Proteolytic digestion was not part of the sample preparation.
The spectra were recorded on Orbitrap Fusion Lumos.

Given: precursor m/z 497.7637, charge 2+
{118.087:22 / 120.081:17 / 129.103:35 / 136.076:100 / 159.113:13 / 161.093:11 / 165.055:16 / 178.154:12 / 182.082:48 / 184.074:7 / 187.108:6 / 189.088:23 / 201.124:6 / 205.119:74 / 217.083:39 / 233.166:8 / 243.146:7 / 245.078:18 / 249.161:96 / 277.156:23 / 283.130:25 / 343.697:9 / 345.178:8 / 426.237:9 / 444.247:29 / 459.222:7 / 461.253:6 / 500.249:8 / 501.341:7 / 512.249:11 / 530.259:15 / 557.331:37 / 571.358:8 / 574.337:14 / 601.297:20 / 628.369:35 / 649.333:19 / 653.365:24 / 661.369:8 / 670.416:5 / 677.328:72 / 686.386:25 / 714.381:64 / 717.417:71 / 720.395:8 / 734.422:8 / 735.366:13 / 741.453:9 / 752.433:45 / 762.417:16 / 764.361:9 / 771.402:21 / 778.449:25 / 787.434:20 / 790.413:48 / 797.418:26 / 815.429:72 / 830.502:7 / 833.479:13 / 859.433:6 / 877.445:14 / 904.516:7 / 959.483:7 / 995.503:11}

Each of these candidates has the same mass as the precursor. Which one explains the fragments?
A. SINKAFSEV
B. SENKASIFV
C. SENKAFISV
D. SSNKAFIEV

Best fit: C
b and y ions that find a matching peak: 4 for A, 6 for B, 9 for C and 2 for D.

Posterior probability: 99%
Matched peaks:
y1+	118.087
y2+	205.119
y7+	778.449
b2+	217.083
b4+	459.222
b5+	530.259
b6+	677.328
b7+	790.413
b8+	877.445
y2-H2O+	187.108
b5-H2O+	512.249
b8-H2O+	859.433
a2+	189.088
a6+	649.333
a7+	762.417
int(NKAF)	461.253
F immonium	120.081
Probably co-isolated: DEVRTLTY, charge 2, m/z 498.75; its peaks: y1+ 182.082, b2+ 245.078, y2+ 283.130, b4+ 500.249, b5+ 601.297, y5+ 653.365, b6+ 714.381, y6+ 752.433, b7+ 815.429